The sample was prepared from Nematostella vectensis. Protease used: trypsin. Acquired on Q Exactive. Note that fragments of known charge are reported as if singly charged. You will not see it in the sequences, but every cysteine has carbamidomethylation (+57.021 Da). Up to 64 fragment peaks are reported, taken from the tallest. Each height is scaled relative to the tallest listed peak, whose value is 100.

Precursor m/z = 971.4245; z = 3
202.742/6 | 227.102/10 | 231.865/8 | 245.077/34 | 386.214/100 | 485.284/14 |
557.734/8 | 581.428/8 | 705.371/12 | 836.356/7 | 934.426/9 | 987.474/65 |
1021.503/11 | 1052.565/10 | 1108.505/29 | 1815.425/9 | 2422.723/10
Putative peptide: [+42.0106]-MEDPEPVESFEDLMLSSNDGYVPNR - 0.60
Neutral mass: 2911.252 Da
Assignments:
int PE: 227.102
int ED: 245.077
y(3): 386.214
y(4): 485.284
y(6): 705.371
y(10): 1108.505